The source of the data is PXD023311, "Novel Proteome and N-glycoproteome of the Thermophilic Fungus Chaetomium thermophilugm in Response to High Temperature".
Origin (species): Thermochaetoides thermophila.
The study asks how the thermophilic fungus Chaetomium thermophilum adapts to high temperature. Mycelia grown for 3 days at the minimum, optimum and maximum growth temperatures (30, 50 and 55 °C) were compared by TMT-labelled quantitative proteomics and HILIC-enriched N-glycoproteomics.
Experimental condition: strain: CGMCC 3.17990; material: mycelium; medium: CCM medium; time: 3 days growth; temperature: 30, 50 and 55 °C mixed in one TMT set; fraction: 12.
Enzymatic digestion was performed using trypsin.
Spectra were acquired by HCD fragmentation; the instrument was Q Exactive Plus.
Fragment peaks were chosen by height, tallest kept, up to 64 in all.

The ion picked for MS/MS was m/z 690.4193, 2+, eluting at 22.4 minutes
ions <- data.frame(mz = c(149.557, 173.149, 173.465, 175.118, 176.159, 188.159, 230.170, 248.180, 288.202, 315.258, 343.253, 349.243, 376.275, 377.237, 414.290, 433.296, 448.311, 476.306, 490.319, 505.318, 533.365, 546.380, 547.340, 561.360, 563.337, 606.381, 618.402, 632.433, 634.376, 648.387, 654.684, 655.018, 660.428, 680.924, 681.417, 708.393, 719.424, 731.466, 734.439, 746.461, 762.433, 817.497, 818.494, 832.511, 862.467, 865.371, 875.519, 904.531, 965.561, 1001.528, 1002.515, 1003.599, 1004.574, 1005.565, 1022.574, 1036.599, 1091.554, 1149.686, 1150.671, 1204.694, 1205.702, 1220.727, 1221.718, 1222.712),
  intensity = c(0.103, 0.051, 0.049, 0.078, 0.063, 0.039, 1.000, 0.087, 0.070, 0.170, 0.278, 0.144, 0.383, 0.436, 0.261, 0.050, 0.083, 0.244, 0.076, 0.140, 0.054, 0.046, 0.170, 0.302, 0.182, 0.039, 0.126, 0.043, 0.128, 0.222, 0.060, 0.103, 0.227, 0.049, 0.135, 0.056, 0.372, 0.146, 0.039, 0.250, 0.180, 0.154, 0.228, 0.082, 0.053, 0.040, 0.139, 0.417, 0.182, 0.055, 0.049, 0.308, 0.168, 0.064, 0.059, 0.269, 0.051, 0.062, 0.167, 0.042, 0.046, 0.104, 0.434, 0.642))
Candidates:
* [TMT6plex]-FVSAGALEK[TMT6plex] (confidence 0.99)
Modified residues: a TMT 6/10/11-plex tag on the N-terminus and a TMT 6/10/11-plex tag on K9
Theoretical neutral mass: 1378.8226 Da
Error: +1.1 ppm
Explained intensity: 43%
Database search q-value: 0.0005
From protein: Alpha-aminoadipate reductase (CTHT_0055440, G0SC05)
Neutral mass: 1378.824 Da
Stretches of unproven order: G5-A6
Identified fragments:
  230.170 cleaved tag
  377.237 b1
  904.531 y7
  376.275 y1
  1003.599 y8
  746.461 y5
  476.306 b2
  563.337 b3
  762.433 b6
  817.497 y6
  349.243 a1
  505.318 y2
  875.519 b7
  681.417 precursor-H2O 2+
  634.376 b4
  618.402 y3
  448.311 a2
  606.381 a4
  734.439 a6